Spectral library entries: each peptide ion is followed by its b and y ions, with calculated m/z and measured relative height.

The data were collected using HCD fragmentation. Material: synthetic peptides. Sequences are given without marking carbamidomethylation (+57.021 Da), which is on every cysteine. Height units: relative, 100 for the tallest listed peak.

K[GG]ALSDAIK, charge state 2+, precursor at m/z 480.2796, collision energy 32
147.113	76	y1
260.197	22	y2
314.182	12	b2
315.166	3	b5^2
331.234	21	y3
407.227	3	b7^2
427.266	17	b3
446.261	9	y4
533.293	37	y5
629.325	10	b5
646.377	100	y6
700.362	32	b6
717.414	67	y7
813.446	12	b7

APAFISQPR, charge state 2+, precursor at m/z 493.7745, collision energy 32
169.097	58	b2
175.119	2	y1
240.134	20	b3
272.172	10	y2
374.211	1	y6^2
387.203	8	b4
400.230	6	y3
458.256	36	y8^2
487.262	56	y4
500.287	2	b5
600.346	63	y5
747.415	85	y6
818.452	100	y7
915.505	8	y8

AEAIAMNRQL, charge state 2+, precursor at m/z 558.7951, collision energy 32
132.102	7	y1
201.087	48	b2
260.160	1	y2
272.124	52	b3
385.208	5	b4
416.262	2	y3
423.237	1	y7^2
456.245	1	b5
530.305	14	y4
661.345	34	y5
732.382	100	y6
845.466	23	y7
857.430	3	b8
916.503	33	y8

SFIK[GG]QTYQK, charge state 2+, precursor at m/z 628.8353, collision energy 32
147.113	20	y1
235.108	67	b2
275.171	14	y2
348.192	7	b3
438.235	20	y3
455.243	12	y6^2
511.785	38	y7^2
539.282	34	y4
585.319	9	y8^2
590.330	7	b4
667.341	50	y5
718.388	3	b5
819.436	4	b6
909.479	100	y6
982.499	3	b7
1022.563	54	y7
1110.558	2	b8

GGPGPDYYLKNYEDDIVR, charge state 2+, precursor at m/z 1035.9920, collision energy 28
175.119	12	y1
212.103	4	b3
269.124	5	b4
274.187	4	y2
387.271	16	y3
481.204	7	b6
502.298	18	y4
617.325	7	y5
644.267	7	b7
746.368	4	y6
795.894	11	y12^2
807.331	7	b8
901.933	25	y14^2
909.431	11	y7
920.415	7	b9
930.444	5	y15^2
978.971	100	y16^2
1007.481	14	y17^2
1023.474	32	y8
1048.510	7	b10
1151.569	30	y9
1264.653	28	y10
1325.616	2	b12
1427.717	21	y11
1454.659	4	b13
1569.686	7	b14
1590.780	12	y12
1684.713	5	b15
1802.859	5	y14
1859.881	5	y15